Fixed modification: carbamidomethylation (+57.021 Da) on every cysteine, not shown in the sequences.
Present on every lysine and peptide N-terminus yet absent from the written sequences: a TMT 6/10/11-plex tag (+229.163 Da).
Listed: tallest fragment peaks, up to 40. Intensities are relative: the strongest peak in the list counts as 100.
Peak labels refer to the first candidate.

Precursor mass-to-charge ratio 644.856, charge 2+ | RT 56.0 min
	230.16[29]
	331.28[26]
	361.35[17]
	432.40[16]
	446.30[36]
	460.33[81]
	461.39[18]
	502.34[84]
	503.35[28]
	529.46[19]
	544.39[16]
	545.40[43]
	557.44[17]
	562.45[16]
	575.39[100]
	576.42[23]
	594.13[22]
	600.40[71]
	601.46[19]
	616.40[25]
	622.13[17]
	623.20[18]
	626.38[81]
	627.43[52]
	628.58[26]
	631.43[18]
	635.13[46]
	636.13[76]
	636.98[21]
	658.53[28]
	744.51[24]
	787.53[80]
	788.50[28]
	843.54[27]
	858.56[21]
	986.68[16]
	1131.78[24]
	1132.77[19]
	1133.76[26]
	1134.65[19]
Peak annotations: 502.34 y(4); 631.43 y(5); 744.51 y(6); 843.54 y(7); 446.30 b(2); 545.40 b(3); 658.53 b(4); 787.53 b(5); 858.56 b(6); 986.68 b(7); 636.13 p-H2O++; 503.35 y(4) 13C; 788.50 b(5) 13C
Match: SEVIEAQQR
Conf.: near certain
Also possible: none
Modifications: only the fixed ones
Intensity explained: 37%
Order not fixed by the main ion series: S1-E2, Q8-R9

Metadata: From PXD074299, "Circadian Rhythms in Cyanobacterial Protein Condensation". Sample origin: Synechococcus elongatus PCC 7942 = FACHB-805. The sample: strain: PCC 7942; time: dawn; extract: insoluble pellet fraction. Digestion protease: trypsin. MS instrument: Orbitrap Fusion Lumos | fragmentation: CID. Low-resolution MS/MS; allow 0.5 m/z on fragment masses.